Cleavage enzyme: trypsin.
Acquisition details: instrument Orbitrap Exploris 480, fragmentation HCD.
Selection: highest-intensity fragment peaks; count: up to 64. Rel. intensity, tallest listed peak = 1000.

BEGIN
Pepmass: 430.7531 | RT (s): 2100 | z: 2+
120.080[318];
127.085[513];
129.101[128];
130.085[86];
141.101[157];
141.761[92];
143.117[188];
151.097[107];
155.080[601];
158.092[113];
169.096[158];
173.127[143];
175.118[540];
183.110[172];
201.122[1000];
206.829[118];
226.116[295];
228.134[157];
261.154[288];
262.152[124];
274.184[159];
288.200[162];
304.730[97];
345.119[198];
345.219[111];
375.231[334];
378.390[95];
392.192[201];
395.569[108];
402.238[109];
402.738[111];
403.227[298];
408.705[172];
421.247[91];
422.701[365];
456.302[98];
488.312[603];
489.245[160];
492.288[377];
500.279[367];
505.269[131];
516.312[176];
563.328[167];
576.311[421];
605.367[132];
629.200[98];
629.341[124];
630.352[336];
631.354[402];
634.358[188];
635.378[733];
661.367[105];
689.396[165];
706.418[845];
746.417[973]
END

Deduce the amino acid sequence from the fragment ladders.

Precursor at m/z 430.7531 and 2+, hence neutral mass 859.492 Da.

y-ion series, C-terminus onward, starting at 19.018 (water plus a proton):
y1 175.118: +156.100 = R
y2 262.152: +87.034 = S
y3 375.231: +113.079 = L/I
y4 488.312: +113.081 = L/I
y5 635.378: +147.066 = F
y6 706.418: +71.040 = A
Going from the last y ion to the whole peptide (MH+): 154.08 = maybe G + P; order not shown

From the N-terminus, the b series, with one proton (1.007) as its origin:
b2 155.080: +154.073 = maybe G + P; order not shown
b3 226.116: +71.036 = A

Putting the steps together: {154.073}AFLLSR. This is not a full sequence. Mass does not tell L from I, so L stands for either.

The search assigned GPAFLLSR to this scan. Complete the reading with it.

The gap of 154.073 is GP, calculated 154.074.
The whole peptide comes to 859.492 Da, against 859.492 measured.

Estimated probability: 99%
Explained peaks: 706.418 y6, 635.378 y5, 488.312 y4, 155.080 b2, 175.118 y1, 127.085 a2, 375.231 y3, 120.080 immonium F, 226.116 b3, 689.396 y6-NH3, 262.152 y2, 158.092 y1-NH3, 402.738 y7++ isotope, 402.238 y7++